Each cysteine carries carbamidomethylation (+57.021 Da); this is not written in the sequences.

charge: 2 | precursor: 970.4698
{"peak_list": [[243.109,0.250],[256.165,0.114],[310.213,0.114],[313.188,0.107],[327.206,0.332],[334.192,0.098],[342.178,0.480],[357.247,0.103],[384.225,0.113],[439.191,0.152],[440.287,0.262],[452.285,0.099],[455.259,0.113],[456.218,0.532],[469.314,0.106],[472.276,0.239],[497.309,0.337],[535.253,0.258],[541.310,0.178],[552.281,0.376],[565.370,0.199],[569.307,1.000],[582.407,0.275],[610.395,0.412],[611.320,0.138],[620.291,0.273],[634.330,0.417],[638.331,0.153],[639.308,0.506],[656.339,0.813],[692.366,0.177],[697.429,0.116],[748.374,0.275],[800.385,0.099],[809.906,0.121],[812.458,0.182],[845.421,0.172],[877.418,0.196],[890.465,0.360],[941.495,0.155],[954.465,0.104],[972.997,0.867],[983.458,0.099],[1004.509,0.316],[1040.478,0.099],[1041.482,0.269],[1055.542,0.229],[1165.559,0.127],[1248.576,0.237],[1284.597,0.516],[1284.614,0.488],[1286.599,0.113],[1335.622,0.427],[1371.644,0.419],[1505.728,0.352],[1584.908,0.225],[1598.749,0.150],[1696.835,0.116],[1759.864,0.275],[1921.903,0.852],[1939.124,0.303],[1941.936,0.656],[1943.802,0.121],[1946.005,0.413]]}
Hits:
- NQVNLSPFYENGPFSAR: 99%
PTMs: none; Chemical formula: C87H126N24O27; Calculated monoisotopic mass: 1938.9224 Da; Share of listed intensity explained: 38%; Bonds covered: 9 of 16; Protein match: N-acetyl-glucosamine/N-acetyl-chitin oligosaccharide outer membrane transporter nagA (nagA, A0A0H3C6W8); Position in protein: 792-808; Precursor neutral mass: 1938.925 Da; Residues whose order the peaks leave open: N1-Q2, P7-F8, G12-R17
Ions assigned:
634.33	y6
748.37	y7
877.42	y8
1040.48	y9
1284.60	y11
1371.64	y12
1598.75	y14
243.11	b2
342.18	b3
456.22	b4
569.31	b5
656.34	b6
439.19	b4-NH3
552.28	b5-NH3
638.33	b6-H2O
639.31	b6-NH3
541.31	a5
327.21	int VNL
455.26	int QVNL

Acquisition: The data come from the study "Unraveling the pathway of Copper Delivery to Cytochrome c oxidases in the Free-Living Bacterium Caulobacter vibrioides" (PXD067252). The sample derives from Caulobacter vibrioides NA1000. Sample details: strain: NA1000; material: whole cells. Digest: trypsin. Data acquired on timsTOF Pro.